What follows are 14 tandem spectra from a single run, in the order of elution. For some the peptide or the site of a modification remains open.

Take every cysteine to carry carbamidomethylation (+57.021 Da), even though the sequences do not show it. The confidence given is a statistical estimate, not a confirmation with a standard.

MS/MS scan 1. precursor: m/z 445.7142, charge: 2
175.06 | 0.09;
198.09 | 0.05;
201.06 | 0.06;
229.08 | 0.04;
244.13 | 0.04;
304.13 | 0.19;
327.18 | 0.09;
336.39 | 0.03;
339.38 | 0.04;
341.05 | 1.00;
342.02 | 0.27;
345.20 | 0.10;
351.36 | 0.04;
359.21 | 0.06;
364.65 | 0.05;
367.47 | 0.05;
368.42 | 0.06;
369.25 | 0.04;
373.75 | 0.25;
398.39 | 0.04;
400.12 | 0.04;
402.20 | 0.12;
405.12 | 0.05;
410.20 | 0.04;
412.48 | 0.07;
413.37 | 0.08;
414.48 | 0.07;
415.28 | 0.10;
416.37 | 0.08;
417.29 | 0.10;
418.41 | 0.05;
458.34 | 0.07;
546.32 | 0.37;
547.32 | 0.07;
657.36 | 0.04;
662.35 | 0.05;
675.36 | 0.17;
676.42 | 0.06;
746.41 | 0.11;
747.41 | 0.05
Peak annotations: 175.06 is y1+ +R | 304.13 is y2+ +E | 546.32 is y4+ +LE | 675.36 is y5+ +E | 746.41 is y6+ +A | 373.75 is y6++ | 417.29 is y7++ +S | 345.20 is b4+ | 458.34 is b5+ +L | 415.28 is y3-H2O+ | 657.36 is y5-H2O+ | 198.09 is b3-H2O+ | 327.18 is b4-H2O+ | 547.32 is y4+ 13C | 676.42 is y5+ 13C | 747.41 is y6+ 13C
Proposed sequence: GSAELEER
Posterior probability: 99%
Modifications: none; Share of listed intensity explained: 44%; Bond coverage: 7 of 7; Order not shown by the fragments: none

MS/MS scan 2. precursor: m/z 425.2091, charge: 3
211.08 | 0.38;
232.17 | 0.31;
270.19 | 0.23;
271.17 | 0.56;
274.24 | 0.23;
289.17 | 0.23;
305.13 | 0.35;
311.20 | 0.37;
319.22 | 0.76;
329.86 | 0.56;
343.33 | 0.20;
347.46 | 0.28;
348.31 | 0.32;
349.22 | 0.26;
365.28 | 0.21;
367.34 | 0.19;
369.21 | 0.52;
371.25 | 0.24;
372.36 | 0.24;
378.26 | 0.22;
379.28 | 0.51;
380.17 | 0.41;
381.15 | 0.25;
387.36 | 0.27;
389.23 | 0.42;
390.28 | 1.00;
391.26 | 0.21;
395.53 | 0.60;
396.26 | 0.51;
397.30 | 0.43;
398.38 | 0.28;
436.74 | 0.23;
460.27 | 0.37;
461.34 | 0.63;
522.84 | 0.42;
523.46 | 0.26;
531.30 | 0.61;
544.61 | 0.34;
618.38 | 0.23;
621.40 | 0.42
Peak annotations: 274.24 is y2+ +VR | 389.23 is y3+ +D | 329.86 is y5++ +LR | 387.36 is y6++ +D | 436.74 is y7++ +V | 522.84 is y9++ +GD | 365.28 is b7++ | 371.25 is y3-H2O+
Proposed sequence: DNGDVDLRDVR
Posterior probability: 90%
Modifications: none; Share of listed intensity explained: 17%; Bond coverage: 7 of 10; Organism: Trypanosoma cruzi; Order not shown by the fragments: D1-N2, G3-D4, V10-R11

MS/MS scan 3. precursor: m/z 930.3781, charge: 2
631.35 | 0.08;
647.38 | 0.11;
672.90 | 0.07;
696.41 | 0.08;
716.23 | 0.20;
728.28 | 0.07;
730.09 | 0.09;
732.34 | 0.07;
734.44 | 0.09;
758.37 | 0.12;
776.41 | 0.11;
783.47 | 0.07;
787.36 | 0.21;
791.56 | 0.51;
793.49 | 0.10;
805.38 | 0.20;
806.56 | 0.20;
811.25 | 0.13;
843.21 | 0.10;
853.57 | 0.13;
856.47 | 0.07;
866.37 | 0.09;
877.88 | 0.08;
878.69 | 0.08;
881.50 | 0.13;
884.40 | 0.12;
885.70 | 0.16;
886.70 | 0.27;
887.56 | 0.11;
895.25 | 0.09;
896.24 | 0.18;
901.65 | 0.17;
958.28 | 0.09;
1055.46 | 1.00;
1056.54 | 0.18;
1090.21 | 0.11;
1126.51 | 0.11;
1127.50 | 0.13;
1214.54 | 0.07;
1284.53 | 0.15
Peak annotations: no ion series assigned
Proposed sequence: unidentified

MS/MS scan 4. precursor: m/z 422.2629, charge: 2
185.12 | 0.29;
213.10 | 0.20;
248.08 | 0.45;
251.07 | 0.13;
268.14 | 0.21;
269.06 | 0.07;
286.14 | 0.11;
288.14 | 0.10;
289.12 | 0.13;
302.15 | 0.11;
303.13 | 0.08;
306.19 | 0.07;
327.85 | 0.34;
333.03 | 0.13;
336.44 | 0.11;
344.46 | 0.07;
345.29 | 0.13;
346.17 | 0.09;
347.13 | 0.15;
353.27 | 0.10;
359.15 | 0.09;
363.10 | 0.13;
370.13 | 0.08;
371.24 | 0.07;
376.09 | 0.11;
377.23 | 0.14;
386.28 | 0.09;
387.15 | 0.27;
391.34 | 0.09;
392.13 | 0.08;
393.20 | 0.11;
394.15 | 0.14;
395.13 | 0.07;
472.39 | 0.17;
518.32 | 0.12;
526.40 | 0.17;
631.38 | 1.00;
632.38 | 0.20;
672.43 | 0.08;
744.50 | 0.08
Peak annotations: no ion series assigned
Proposed sequence: not identified

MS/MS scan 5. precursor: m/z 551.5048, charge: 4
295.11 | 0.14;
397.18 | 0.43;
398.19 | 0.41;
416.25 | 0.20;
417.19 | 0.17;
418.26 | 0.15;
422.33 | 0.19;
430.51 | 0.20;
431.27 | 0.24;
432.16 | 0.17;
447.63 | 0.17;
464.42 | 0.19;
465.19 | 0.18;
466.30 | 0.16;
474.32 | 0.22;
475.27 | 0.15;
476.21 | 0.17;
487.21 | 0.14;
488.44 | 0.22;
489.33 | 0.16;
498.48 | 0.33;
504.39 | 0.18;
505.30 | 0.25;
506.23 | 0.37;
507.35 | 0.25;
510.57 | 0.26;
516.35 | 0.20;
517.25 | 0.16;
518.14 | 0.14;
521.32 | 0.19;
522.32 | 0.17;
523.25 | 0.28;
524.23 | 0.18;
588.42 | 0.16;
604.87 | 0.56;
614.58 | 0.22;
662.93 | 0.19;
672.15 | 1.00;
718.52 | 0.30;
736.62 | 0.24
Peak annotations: 498.48 is y8++ | 614.58 is y10++ +MT | 672.15 is y11++ +D | 736.62 is y12++ +E | 604.87 is b11++ | 521.32 is y4-NH3+ | 431.27 is b8++ or a4+
Proposed sequence: FHSSESGEDMTTLKDYVTR
Posterior probability: 90%
Modifications: none; Share of listed intensity explained: 29%; Bond coverage: 4 of 18; Order not shown by the fragments: F1-G7, M10-T11, T12-R19

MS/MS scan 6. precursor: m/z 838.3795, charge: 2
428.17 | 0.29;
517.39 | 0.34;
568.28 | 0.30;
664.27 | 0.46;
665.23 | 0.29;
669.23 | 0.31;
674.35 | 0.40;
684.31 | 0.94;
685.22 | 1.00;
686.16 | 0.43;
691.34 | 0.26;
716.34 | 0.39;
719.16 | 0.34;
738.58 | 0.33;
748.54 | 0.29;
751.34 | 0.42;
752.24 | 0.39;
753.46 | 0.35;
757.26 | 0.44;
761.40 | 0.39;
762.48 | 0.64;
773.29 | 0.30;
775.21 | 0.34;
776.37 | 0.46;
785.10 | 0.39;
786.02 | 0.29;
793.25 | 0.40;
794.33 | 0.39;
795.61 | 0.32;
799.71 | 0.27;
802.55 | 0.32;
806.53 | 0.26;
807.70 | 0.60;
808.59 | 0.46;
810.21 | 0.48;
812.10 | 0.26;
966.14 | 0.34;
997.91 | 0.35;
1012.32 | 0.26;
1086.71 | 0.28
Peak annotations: 517.39 is y4+ | 664.27 is y5+ +F | 738.58 is y11++ | 1012.32 is b8+
Proposed sequence: VTETCEEYFLQEK
Posterior probability: 40%

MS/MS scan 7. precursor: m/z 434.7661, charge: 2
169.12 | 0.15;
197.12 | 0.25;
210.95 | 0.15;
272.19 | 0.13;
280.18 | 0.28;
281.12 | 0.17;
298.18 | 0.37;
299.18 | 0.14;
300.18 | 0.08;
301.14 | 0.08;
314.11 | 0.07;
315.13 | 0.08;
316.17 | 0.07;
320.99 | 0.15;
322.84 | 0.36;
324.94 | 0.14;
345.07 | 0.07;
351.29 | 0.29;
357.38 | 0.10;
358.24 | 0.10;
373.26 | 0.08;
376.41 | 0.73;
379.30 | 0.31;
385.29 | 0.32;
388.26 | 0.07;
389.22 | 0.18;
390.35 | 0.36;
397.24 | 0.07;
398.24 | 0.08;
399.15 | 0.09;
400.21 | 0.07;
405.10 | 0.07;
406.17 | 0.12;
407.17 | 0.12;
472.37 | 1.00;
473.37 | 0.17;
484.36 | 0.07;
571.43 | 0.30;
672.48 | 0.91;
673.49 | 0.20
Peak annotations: no ion series assigned
Proposed sequence: none found

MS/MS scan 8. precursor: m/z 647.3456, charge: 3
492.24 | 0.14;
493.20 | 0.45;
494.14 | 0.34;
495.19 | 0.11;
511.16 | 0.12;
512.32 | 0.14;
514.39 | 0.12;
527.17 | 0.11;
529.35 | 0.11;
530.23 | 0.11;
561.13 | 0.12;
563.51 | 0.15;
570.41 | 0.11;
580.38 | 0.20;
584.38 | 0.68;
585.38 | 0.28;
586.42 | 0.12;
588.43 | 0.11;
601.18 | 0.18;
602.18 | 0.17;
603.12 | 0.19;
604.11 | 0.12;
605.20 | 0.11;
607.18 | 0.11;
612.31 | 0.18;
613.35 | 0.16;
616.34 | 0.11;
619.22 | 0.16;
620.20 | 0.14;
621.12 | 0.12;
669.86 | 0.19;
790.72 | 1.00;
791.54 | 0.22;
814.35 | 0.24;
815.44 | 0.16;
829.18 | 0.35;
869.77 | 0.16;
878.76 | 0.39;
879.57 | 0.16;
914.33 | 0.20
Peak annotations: 584.38 is y5+ | 814.35 is y7+ +TE | 829.18 is y14++ | 878.76 is y15++ +V | 585.38 is y5+ 13C | 815.44 is y7+ 13C
Proposed sequence: LAVDYNHSLLTEPNVVR
Posterior probability: 35%

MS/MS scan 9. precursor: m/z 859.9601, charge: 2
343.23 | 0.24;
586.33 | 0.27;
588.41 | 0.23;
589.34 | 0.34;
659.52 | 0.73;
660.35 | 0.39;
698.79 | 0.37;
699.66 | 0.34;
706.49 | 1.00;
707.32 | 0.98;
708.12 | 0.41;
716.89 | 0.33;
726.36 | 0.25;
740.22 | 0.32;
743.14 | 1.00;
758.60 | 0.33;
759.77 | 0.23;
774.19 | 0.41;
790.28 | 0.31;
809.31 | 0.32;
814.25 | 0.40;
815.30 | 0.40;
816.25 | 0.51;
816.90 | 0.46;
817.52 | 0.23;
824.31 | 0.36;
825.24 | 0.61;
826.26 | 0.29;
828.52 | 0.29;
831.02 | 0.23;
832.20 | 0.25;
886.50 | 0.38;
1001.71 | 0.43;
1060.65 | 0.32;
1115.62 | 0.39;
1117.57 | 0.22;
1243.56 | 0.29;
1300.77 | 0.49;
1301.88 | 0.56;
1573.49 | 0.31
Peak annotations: 588.41 is y5+ | 659.52 is y6+ +A | 758.60 is y7+ +V | 886.50 is y8+ +Q | 1001.71 is y9+ +D | 1115.62 is y10+ +N | 1243.56 is y11+ +Q | 1300.77 is y12+ +G | 743.14 is y14++ +AI | 1060.65 is b10+ | 586.33 is b6-H2O+ | 660.35 is y6+ 13C
Proposed sequence: AYAIGQNDQVAQSLLK
Posterior probability: 99%
Modifications: none; Share of listed intensity explained: 32%; Bond coverage: 9 of 15; Organism: Trypanosoma cruzi; Order not shown by the fragments: A1-Y2, A3-I4, Q12-K16

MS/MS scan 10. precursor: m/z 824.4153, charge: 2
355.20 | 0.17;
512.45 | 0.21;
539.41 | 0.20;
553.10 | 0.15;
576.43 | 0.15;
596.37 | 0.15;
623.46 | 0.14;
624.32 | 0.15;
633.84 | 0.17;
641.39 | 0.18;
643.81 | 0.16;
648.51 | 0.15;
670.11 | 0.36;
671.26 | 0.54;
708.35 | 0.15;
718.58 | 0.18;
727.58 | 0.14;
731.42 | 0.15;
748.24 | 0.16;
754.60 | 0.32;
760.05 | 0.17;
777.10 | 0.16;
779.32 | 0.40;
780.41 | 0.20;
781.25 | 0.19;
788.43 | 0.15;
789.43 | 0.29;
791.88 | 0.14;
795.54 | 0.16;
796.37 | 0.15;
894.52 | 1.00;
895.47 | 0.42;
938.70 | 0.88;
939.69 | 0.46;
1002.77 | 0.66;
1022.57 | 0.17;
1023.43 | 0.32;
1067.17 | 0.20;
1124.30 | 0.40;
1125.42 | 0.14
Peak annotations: no ion series assigned
Proposed sequence: no reliable match

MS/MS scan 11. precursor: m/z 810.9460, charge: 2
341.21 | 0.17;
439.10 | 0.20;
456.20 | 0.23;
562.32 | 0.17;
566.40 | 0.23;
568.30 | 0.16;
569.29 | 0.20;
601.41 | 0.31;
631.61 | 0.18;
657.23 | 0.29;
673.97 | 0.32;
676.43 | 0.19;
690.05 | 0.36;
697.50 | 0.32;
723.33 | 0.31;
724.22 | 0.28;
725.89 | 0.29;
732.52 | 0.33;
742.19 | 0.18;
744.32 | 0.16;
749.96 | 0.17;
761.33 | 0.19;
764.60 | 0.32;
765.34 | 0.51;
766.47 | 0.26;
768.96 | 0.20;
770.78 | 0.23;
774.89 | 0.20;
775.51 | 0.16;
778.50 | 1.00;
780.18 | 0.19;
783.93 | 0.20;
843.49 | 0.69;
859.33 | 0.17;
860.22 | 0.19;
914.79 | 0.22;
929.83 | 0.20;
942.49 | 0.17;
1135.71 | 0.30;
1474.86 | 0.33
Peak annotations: no ion series assigned
Proposed sequence: unidentified

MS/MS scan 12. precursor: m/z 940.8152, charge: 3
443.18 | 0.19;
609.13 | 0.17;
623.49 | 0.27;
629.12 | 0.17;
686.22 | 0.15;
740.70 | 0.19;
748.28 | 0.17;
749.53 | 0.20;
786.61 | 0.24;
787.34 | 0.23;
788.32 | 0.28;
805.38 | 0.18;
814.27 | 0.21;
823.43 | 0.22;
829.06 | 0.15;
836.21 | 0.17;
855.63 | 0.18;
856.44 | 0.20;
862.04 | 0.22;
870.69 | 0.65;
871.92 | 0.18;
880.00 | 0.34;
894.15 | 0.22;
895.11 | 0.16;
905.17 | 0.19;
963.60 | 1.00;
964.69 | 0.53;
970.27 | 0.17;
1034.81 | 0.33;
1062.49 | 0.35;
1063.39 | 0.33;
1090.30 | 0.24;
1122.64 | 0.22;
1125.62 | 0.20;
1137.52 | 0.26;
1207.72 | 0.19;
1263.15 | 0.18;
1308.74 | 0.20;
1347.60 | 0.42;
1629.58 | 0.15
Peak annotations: no ion series assigned
Proposed sequence: no peptide assigned

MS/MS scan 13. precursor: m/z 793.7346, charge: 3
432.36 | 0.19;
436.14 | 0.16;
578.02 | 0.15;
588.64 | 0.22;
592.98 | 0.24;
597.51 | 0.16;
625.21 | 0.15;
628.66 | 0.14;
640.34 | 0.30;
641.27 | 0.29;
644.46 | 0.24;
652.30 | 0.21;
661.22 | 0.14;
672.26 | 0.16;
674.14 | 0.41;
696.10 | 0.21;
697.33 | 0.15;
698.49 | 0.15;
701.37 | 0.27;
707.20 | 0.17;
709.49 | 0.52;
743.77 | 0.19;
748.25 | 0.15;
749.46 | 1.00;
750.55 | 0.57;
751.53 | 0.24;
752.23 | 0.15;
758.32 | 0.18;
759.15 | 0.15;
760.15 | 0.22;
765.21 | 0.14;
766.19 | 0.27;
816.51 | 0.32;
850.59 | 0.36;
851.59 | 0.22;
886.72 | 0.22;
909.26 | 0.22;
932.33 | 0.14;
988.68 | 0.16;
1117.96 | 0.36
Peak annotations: no ion series assigned
Proposed sequence: not identified

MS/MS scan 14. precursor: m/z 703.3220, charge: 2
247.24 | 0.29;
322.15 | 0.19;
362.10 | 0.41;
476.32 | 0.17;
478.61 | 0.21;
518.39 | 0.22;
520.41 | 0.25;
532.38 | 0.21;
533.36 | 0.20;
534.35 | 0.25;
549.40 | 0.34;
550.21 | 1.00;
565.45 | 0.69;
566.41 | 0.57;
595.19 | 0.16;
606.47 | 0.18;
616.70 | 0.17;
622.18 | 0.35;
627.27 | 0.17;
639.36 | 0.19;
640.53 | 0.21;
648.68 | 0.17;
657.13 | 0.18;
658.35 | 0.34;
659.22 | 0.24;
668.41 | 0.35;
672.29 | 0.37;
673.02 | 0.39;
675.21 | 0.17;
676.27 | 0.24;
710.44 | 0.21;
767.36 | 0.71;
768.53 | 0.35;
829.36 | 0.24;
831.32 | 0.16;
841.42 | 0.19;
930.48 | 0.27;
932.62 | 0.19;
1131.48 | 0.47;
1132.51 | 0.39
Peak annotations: no ion series assigned
Proposed sequence: unassigned

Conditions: The origin of the sample is Trypanosoma cruzi Dm28c. Conditions of this sample: strain: Dm28c; genotype: wild type. Proteins were digested with trypsin. MS used: LTQ Orbitrap XL ETD. The fragment scans are low resolution (about ±0.5 m/z).